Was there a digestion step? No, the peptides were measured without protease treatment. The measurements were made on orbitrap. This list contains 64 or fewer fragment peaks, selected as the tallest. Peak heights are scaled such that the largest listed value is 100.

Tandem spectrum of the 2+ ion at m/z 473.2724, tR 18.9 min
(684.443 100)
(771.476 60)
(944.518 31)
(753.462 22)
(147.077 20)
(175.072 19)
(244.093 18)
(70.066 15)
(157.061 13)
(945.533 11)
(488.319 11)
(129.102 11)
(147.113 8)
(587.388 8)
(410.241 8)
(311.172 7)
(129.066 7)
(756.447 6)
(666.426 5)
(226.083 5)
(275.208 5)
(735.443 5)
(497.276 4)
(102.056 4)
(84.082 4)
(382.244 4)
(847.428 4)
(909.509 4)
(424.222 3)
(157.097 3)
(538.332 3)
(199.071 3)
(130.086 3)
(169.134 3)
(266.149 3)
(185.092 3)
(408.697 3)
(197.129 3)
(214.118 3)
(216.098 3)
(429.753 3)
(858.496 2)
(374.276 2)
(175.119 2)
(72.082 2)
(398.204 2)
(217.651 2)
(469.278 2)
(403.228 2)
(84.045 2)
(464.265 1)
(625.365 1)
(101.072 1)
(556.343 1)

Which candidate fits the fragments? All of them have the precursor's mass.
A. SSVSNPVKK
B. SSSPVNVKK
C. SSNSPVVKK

Answer: B
Count the b and y ions that match: 7 for A, 10 for B and 7 for C.

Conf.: firm, 99%
Peak assignments: 70.066 immonium P, 72.082 immonium V, 84.082 immonium K-NH3, 129.102 y1-H2O, 130.086 y1-NH3, 147.077 a2, 147.113 y1, 157.061 b2-H2O, 157.097 int(SP-CO), 169.134 int(PV-CO), 175.072 b2, 185.092 int(SP), 197.129 int(PV), 214.118 int(VN), 244.093 b3-H2O, 275.208 y2, 311.172 int(PVN), 374.276 y3, 398.204 int(SPVN), 410.241 int(PVNV), 429.753 y8++, 464.265 p-H2O++, 488.319 y4, 538.332 int(PVNVK), 587.388 y5, 684.443 y6, 753.462 y7-H2O, 771.476 y7, 858.496 y8, 945.533 p